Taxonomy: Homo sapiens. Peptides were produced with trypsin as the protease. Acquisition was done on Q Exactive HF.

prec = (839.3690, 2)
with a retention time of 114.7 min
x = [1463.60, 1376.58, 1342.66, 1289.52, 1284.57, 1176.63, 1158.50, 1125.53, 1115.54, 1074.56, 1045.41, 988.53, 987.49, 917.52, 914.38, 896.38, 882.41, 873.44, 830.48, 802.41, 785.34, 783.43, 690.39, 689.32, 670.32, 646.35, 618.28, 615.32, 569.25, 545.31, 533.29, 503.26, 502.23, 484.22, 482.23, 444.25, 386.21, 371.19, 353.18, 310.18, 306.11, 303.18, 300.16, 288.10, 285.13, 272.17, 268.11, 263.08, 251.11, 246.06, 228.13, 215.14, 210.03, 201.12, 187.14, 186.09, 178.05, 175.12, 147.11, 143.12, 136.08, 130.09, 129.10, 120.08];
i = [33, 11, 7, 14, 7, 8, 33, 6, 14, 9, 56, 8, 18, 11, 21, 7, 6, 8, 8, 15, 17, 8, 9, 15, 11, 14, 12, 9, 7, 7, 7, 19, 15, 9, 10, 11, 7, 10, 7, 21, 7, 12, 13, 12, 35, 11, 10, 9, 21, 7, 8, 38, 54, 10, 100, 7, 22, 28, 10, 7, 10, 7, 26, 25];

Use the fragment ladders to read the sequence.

The precursor m/z of 839.3690 at charge 2+ translates to a neutral mass of 1676.723 Da.

Beginning at water plus a proton (19.018), read the y ions from the C-terminus:
y1 147.11: +128.09 = K
y2 310.18: +163.07 = Y
y4 482.23: +172.05 = possibly D + G
y5 569.25: +87.02 = S
y6 670.32: +101.07 = T
y7 785.34: +115.02 = D
y8 914.38: +129.04 = E
y9 1045.41: +131.03 = M
y10 1158.50: +113.09 = L/I
y12 1376.58: +218.08 = possibly A + M(+15.99), or M + S
y13 1463.60: +87.02 = S
Gap between the last y ion and the whole peptide (MH+): 214.13 = possibly L/I + T

So far the sequence reads [214.13 Da]S[218.08 Da]LMEDTS[172.05 Da]YK, with masses in place of the unread parts. Leu and Ile weigh the same, so both are written L.

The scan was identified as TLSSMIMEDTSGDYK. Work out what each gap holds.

TL accounts for the 214.13 gap (calc. 214.132).
SM accounts for the 218.08 gap (calc. 218.073).
GD accounts for the 172.05 gap (calc. 172.048).
Its calculated mass is 1676.727 Da, and the precursor gives 1676.723.

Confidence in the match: 0.99
Assigned peaks: 129.10 (y1-H2O), 130.09 (y1-NH3), 136.08 (Y immonium), 147.11 (y1), 187.14 (a2), 201.12 (int. LS), 215.14 (b2), 288.10 (int. SSM-H2O), 306.11 (int. SSM), 310.18 (y2), 371.19 (b4-H2O), 482.23 (y4), 502.23 (b5-H2O), 569.25 (y5), 615.32 (b6-H2O), 670.32 (y6), 785.34 (y7), 896.38 (y8-H2O), 914.38 (y8), 1045.41 (y9), 1158.50 (y10), 1289.52 (y11), 1376.58 (y12), 1463.60 (y13)